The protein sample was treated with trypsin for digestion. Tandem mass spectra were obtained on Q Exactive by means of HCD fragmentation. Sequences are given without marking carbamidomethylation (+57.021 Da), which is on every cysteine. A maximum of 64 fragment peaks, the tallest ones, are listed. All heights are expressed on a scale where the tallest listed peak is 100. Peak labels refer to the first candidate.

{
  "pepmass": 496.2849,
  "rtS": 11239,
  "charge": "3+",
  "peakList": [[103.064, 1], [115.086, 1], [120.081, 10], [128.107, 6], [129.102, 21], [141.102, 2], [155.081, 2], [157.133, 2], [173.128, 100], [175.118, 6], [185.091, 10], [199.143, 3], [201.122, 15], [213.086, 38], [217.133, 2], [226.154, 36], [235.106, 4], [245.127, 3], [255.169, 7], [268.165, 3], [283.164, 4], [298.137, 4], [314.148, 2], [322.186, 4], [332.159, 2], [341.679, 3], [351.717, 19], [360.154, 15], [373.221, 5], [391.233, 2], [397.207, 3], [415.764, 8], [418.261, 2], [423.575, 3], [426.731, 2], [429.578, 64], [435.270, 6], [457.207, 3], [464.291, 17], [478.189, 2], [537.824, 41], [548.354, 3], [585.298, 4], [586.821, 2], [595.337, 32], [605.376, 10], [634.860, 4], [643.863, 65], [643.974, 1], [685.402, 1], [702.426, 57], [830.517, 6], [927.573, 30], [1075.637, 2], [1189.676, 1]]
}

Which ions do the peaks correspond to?
175.118 y1, 322.186 y2, 435.270 y3, 548.354 y4, 605.376 y5, 702.426 y6, 351.717 y6^2, 830.517 y7, 415.764 y7^2, 927.573 y8, 464.291 y8^2, 537.824 y9^2, 1189.676 y10, 595.337 y10^2, 643.863 y11^2, 429.578 y11^3, 201.122 b2, 685.402 y6-NH3, 586.821 y10-NH3^2, 634.860 y11-H2O^2, 173.128 a2, 155.081 PG internal, 185.091 PD-CO internal, 213.086 PD internal, 217.133 FP-CO internal, 226.154 PK internal, 245.127 FP internal, 268.165 PGI internal, 360.154 PDF internal, 373.221 FPK internal, 457.207 PDFP internal, 585.298 PDFPK internal, 120.081 imm. F

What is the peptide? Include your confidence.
{"SIPDFPKPGILFR": "firm"}